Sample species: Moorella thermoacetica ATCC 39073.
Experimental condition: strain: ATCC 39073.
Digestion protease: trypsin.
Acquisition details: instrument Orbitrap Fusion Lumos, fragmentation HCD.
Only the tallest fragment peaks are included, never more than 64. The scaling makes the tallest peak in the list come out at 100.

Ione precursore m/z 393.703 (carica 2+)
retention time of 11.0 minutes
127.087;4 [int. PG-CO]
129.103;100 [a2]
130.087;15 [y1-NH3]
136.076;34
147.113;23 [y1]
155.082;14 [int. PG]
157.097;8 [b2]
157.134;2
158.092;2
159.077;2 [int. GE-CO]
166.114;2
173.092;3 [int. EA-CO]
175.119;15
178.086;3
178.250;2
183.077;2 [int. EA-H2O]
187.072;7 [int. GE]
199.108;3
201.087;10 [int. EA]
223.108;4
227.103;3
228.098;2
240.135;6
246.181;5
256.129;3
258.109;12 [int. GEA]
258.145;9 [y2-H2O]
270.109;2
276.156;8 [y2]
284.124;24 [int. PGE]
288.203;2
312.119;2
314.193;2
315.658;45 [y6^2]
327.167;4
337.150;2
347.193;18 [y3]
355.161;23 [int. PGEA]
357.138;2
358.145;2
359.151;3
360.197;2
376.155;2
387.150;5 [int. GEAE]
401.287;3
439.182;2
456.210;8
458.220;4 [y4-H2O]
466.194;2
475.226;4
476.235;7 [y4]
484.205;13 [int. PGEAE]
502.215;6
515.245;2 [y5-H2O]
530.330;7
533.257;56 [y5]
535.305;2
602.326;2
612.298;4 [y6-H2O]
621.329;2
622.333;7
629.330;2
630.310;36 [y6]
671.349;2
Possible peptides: {"GVPGEAEK": 0.99}
Mods: none
Calculated mass: 785.3919 Da
Matched intensity: 74%
Bonds covered: 6 of 7
Observed mass: 785.391 Da
Residues whose order the peaks leave open: G1-V2